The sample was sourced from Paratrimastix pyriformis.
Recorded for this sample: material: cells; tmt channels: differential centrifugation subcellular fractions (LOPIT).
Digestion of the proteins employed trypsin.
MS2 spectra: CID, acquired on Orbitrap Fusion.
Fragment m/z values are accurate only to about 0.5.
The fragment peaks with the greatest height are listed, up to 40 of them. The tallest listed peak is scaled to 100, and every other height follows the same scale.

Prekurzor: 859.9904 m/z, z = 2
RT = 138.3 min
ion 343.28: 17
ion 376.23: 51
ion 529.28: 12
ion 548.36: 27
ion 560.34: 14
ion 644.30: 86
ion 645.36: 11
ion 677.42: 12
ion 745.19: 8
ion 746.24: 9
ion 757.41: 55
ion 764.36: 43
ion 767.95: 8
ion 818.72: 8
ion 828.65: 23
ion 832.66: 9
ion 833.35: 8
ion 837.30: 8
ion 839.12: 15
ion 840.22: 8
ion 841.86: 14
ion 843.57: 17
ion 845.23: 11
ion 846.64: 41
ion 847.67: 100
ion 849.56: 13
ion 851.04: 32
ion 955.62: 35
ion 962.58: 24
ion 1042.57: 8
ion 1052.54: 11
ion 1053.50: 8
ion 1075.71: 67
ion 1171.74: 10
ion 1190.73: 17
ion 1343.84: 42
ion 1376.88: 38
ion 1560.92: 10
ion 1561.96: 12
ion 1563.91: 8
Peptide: (tmt)-IWDLVVSEGDK(tmt) (very high, 99%)
PTMs: a TMT 6/10/11-plex tag on the N-terminus and a TMT 6/10/11-plex tag on K11
Molecular formula: C73[13C]8H129N15[15N]2O23
Theoretical neutral mass: 1717.9656 Da
Matched intensity: 64%
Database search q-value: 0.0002
Neutral mass: 1717.966 Da
Peak assignments:
ion 343.28: 17 = b1
ion 376.23: 51 = y1
ion 529.28: 12 = b2
ion 548.36: 27 = y3
ion 560.34: 14 = ?
ion 644.30: 86 = b3
ion 645.36: 11 = b3 M+1
ion 677.42: 12 = y4
ion 745.19: 8 = ?
ion 746.24: 9 = ?
ion 757.41: 55 = b4
ion 764.36: 43 = y5
ion 767.95: 8 = ?
ion 818.72: 8 = ?
ion 828.65: 23 = a5
ion 832.66: 9 = ?
ion 833.35: 8 = ?
ion 837.30: 8 = ?
ion 839.12: 15 = ?
ion 840.22: 8 = ?
ion 841.86: 14 = ?
ion 843.57: 17 = ?
ion 845.23: 11 = ?
ion 846.64: 41 = ?
ion 847.67: 100 = ?
ion 849.56: 13 = ?
ion 851.04: 32 = p-H2O^2+
ion 955.62: 35 = b6
ion 962.58: 24 = y7
ion 1042.57: 8 = b7
ion 1052.54: 11 = ?
ion 1053.50: 8 = ?
ion 1075.71: 67 = y8
ion 1171.74: 10 = b8
ion 1190.73: 17 = y9
ion 1343.84: 42 = b10
ion 1376.88: 38 = y10
ion 1560.92: 10 = ?
ion 1561.96: 12 = ?
ion 1563.91: 8 = ?